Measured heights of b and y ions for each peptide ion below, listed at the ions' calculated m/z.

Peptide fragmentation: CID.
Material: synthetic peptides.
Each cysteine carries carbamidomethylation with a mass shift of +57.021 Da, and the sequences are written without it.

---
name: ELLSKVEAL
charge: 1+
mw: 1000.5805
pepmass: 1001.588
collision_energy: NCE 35
MZ: [356.218, 443.250, 559.345, 571.345, 646.377, 670.413, 759.461, 799.456, 870.493, 872.545]
h: [3, 5, 7, 15, 16, 57, 9, 60, 100, 4]
ann: ["b3", "b4", "y5", "b5", "y6", "b6", "y7", "b7", "b8", "y8"]

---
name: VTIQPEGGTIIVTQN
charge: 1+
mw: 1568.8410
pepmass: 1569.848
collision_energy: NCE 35
MZ: [574.320, 668.361, 687.404, 782.404, 883.452, 902.494, 996.536, 1109.620, 1128.589, 1208.688, 1256.648, 1309.736, 1369.732, 1437.795]
h: [2, 13, 2, 3, 7, 7, 35, 48, 100, 54, 18, 17, 9, 50]
ann: ["y5", "b6", "y6", "b8", "b9", "y9", "b10", "b11", "y11", "b12", "y12", "b13", "y13", "b14"]

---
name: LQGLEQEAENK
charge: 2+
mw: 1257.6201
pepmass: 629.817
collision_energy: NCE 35
MZ: [242.150, 261.156, 299.171, 390.198, 412.255, 461.235, 541.298, 573.275, 590.278, 669.357, 718.337, 798.399, 847.379, 869.436, 960.463, 998.479, 1017.485, 1112.522]
h: [18, 6, 8, 4, 5, 10, 6, 16, 9, 3, 15, 5, 31, 5, 6, 9, 100, 3]
ann: ["b2", "y2", "b3", "y3", "b4", "y4", "b5", "y10++", "y5", "b6", "y6", "b7", "y7", "b8", "y8", "b9", "y9", "b10"]

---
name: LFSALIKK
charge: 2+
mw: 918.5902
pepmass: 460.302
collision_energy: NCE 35
MZ: [147.113, 261.160, 275.208, 330.226, 348.192, 388.292, 403.760, 419.229, 501.376, 532.313, 572.413, 645.397, 659.445, 773.492, 806.513]
h: [4, 21, 3, 5, 4, 5, 16, 1, 7, 4, 9, 5, 100, 2, 11]
ann: ["y1", "b2", "y2", "y6++", "b3", "y3", "y7++", "b4", "y4", "b5", "y5", "b6", "y6", "b7", "y7"]

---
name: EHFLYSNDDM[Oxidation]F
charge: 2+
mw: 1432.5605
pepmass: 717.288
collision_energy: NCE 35
MZ: [267.109, 313.122, 414.177, 428.149, 446.203, 527.261, 543.176, 561.230, 634.748, 657.218, 690.325, 744.250, 777.357, 891.400, 907.314, 1006.427, 1020.398, 1121.453, 1167.466, 1268.489]
h: [3, 11, 11, 10, 100, 18, 15, 10, 74, 26, 84, 59, 11, 15, 23, 15, 3, 20, 8, 8]
ann: ["b2", "y2", "b3", "y3", "b7++", "b4", "y4", "b9++", "b10++", "y5", "b5", "y6", "b6", "b7", "y7", "b8", "y8", "b9", "y9", "b10"]

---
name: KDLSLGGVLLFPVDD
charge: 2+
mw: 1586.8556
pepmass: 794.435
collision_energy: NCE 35
MZ: [249.072, 444.245, 445.193, 557.329, 592.261, 614.351, 620.869, 670.403, 671.372, 705.345, 727.916, 770.441, 818.429, 883.525, 917.498, 974.519, 996.609, 1031.541, 1143.677, 1144.625, 1339.798]
h: [1, 1, 59, 4, 44, 4, 2, 6, 3, 7, 13, 20, 11, 13, 1, 2, 50, 4, 100, 49, 2]
ann: ["y2", "b4", "y4", "b5", "y5", "b6", "b12++", "b13++", "b7", "y6", "b14++", "b8", "y7", "b9", "y8", "y9", "b10", "y10", "b11", "y11", "b13"]

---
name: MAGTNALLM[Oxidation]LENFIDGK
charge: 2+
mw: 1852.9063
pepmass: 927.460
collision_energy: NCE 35
MZ: [319.161, 361.154, 432.245, 468.245, 475.197, 541.763, 546.234, 579.314, 598.305, 654.847, 659.318, 690.366, 693.357, 747.387, 772.402, 797.911, 822.399, 826.422, 861.940, 919.438, 935.483, 1032.522, 1082.519, 1161.564, 1195.603, 1275.607, 1308.687, 1422.676, 1493.767, 1594.815, 1650.787, 1651.836, 1707.808]
h: [13, 5, 14, 5, 5, 11, 78, 6, 5, 4, 17, 6, 92, 18, 8, 27, 43, 27, 31, 20, 7, 15, 8, 43, 18, 4, 73, 100, 29, 13, 4, 1, 5]
ann: ["y3", "b4", "y4", "y8++", "b5", "y9++", "b6", "y5", "y10++", "y11++", "b7", "y12++", "y6", "y13++", "b8", "y14++", "y7", "y15++", "y16++", "b9", "y8", "b10", "y9", "b11", "y10", "b12", "y11", "b13", "y13", "y14", "b15", "y15", "b16"]

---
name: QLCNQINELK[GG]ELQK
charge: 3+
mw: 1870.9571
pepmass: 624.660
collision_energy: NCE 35
MZ: [242.150, 275.171, 380.222, 388.255, 402.181, 436.764, 501.285, 516.224, 517.298, 558.306, 614.848, 644.282, 678.878, 735.899, 742.862, 757.366, 759.436, 799.404, 815.914, 863.433, 871.409, 872.520, 1000.452, 1001.563, 1113.536, 1115.605, 1228.690]
h: [7, 16, 33, 18, 2, 49, 31, 8, 60, 85, 53, 7, 28, 84, 9, 8, 71, 8, 100, 10, 4, 38, 6, 17, 4, 28, 2]
ann: ["b2", "y2", "y5++", "y3", "b3", "y6++", "y7++", "b4", "y4", "y8++", "y9++", "b5", "y10++", "y11++", "b11++", "b6", "y5", "b12++", "y12++", "b13++", "b7", "y6", "b8", "y7", "b9", "y8", "y9"]

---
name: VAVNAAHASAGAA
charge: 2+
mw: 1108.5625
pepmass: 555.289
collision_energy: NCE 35
MZ: [218.114, 270.181, 289.151, 447.220, 455.261, 470.236, 475.246, 510.765, 526.298, 584.279, 655.316, 663.357, 726.353, 734.394, 821.426, 840.396, 892.464, 939.464, 949.485]
h: [3, 1, 4, 3, 2, 9, 42, 100, 1, 2, 6, 2, 3, 2, 10, 7, 16, 4, 13]
ann: ["y3", "b3", "y4", "y6", "b5", "y11++", "b11++", "b12++", "b6", "y7", "y8", "b7", "y9", "b8", "b9", "y10", "b10", "y11", "b11"]

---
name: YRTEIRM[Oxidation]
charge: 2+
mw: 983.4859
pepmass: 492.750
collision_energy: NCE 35
MZ: [166.053, 320.172, 322.154, 410.227, 411.219, 421.219, 435.238, 550.262, 564.281, 663.346, 665.329, 819.447]
h: [15, 13, 4, 54, 23, 8, 71, 100, 4, 15, 23, 13]
ann: ["y1", "b2", "y2", "b6++", "y6++", "b3", "y3", "b4", "y4", "b5", "y5", "b6"]

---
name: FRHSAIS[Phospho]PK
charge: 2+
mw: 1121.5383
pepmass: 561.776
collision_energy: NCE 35
MZ: [244.166, 264.638, 298.146, 300.156, 304.177, 341.662, 356.698, 410.192, 411.164, 440.197, 441.236, 488.242, 488.724, 524.248, 528.268, 595.285, 599.305, 682.317, 712.389, 819.376, 879.387, 975.477, 976.440]
h: [79, 5, 2, 2, 66, 4, 10, 4, 52, 87, 27, 5, 22, 22, 58, 19, 34, 20, 100, 39, 3, 4, 23]
ann: ["y2", "b4++", "y5++", "b5++", "b2", "y6++", "b6++", "y7++", "y3", "b7++", "b3", "y8++", "b8++", "y4", "b4", "y5", "b5", "y6", "b6", "y7", "b7", "y8", "b8"]

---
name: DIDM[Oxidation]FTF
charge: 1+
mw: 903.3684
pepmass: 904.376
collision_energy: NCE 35
MZ: [344.145, 414.202, 491.181, 561.238, 638.249, 676.265, 739.297, 789.349]
h: [2, 2, 11, 4, 63, 14, 100, 4]
ann: ["b3", "y3", "b4", "y4", "b5", "y5", "b6", "y6"]

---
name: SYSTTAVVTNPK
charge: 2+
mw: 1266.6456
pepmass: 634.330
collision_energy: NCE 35
MZ: [244.166, 251.103, 338.135, 358.208, 415.243, 439.182, 459.256, 509.282, 540.230, 558.325, 590.814, 611.267, 657.393, 710.336, 728.430, 809.404, 829.478, 910.452, 930.525, 1017.557, 1024.495, 1121.547]
h: [23, 19, 8, 94, 3, 3, 58, 8, 20, 100, 17, 42, 95, 22, 72, 20, 31, 62, 23, 78, 20, 12]
ann: ["y2", "b2", "b3", "y3", "y8++", "b4", "y4", "y10++", "b5", "y5", "y11++", "b6", "y6", "b7", "y7", "b8", "y8", "b9", "y9", "y10", "b10", "b11"]